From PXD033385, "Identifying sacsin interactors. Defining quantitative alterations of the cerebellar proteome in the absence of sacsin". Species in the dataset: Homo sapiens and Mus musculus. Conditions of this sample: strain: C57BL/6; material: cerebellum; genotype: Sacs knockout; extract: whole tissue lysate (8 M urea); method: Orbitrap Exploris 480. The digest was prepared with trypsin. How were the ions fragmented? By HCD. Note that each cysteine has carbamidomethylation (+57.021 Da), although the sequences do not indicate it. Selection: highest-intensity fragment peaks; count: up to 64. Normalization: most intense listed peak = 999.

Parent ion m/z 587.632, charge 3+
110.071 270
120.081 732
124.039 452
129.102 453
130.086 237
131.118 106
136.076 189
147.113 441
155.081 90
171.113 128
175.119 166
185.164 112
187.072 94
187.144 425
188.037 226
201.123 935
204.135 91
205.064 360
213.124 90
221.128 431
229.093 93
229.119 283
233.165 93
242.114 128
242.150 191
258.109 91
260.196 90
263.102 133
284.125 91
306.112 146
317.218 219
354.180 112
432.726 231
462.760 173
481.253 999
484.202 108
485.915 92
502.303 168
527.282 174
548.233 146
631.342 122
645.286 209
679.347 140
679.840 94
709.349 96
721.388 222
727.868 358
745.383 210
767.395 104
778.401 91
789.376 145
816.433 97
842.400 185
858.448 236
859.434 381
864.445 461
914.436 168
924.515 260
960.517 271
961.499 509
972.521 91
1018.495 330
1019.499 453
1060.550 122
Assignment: IQEGVFDINNEANGIK
Probability: 99%
Modified residues: none; Chemical formula: C76H121N21O27; Monoisotopic mass: 1759.8741 Da; Cleavages seen: 10 of 15; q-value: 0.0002; Neutral mass: 1759.874 Da; Order not fixed by the main ion series: I1-Q2, E3-V5, F6-D7, A12-N13
Peak labels: 120.08 immonium F; 129.10 y1-18; 130.09 y1-17; 147.11 y1; 242.15 b2; 260.20 y2; 317.22 y3; 502.30 y5; 527.28 b5; 631.34 y6; 745.38 y7; 789.38 b7; 842.40 y8-17; 859.43 y8